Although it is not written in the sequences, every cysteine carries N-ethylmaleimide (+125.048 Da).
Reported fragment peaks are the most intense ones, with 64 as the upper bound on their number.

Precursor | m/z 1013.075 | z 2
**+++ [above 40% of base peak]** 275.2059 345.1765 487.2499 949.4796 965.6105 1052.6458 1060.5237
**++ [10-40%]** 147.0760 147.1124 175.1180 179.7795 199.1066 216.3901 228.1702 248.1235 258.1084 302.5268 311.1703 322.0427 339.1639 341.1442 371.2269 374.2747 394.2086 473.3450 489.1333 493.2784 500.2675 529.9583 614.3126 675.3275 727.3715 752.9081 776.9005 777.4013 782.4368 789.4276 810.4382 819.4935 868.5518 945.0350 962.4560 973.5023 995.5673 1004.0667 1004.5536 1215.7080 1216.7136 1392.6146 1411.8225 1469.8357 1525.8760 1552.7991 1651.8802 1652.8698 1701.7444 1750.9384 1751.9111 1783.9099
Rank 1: KLEEGGPVYSPPAQVVVKK
ID confidence: almost certain, 99%
Not ruled out: none close
Monoisotopic mass: 2024.1306 Da
Explained intensity: 65%
Bonds covered: 12 of 18
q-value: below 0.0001
Protein match: Mitochondrial proton/calcium exchanger protein (Letm1, Q5XIN6)
Protein positions: 132-150
Taxon: Rattus norvegicus
Assignments:
965.6105 y9
487.2499 b9 2+
1060.5237 b10
275.2059 y2
1052.6458 y10
777.4013 b15 2+ isotope
776.9005 b15 2+
1411.8225 y13
973.5023 b9
311.1703 int GGPV
1552.7991 b15
810.4382 b8
1216.7136 y11 isotope
1215.7080 y11
1525.8760 y15
374.2747 y3
394.2086 int PPAQ
228.1702 int VK
1652.8698 b16 isotope
473.3450 y4
1004.5536 parent-NH3 2+
371.2269 b3
727.3715 b14 2+
147.1124 y1
1651.8802 b16
1750.9384 b17
868.5518 y8
500.2675 b4
614.3126 b6
1004.0667 parent-H2O 2+
782.4368 a8
341.1442 int EGGP
493.2784 int PPAQV

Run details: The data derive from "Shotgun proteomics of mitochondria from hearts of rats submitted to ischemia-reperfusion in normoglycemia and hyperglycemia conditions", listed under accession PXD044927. In terms of species, the sample is from Rattus norvegicus. Proteolysis was carried out with trypsin. The measurements were made on Q Exactive HF.